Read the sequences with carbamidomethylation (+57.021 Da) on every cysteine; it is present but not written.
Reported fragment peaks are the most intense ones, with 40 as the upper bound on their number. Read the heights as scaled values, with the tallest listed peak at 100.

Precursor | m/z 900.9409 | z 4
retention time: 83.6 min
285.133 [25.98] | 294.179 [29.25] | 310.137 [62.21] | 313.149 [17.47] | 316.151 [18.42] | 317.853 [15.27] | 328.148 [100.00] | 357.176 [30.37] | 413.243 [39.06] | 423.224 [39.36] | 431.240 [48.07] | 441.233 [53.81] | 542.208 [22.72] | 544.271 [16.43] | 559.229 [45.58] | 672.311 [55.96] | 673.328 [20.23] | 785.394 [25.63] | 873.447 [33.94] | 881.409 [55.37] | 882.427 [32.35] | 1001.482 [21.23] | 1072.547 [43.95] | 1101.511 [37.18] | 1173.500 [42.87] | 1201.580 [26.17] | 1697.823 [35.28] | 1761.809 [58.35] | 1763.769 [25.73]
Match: SDIQDILDSGEIIPETLPSQM(ox)TEAQQNTVHFK - high, 90%
Mods: oxidation on M21; Chemical formula: C154H246N40O57S; Mass error: +1.2 ppm; Intensity explained: 80%; Source protein: PTS system glucose-specific EIICBA component (exp5, P35595); Observed mass: 3599.734 Da
Peak assignments: 285.133: HF internal; 294.179: y2; 310.137: PET-H2O internal; 313.149: PSQ internal; 316.151: b3; 328.148: PET internal; 357.176: DIQ internal; 431.240: y3; 441.233: IPET internal; 542.208: b5-NH3; 559.229: b5; 672.311: b6; 785.394: b7; 873.447: y7; 881.409: y15++; 882.427: b8-H2O; 1072.547: y9; 1101.511: y19++; 1173.500: b11; 1201.580: y10; 1761.809: y15

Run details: The sample material stems from Streptococcus pneumoniae TIGR4. Sample details: strain: TIGR4; material: purified 70S ribosome; genotype: wild type; extract: in-gel trypsin digest, three gel slices. Digestion of the proteins employed trypsin. Spectrometer: Q Exactive HF.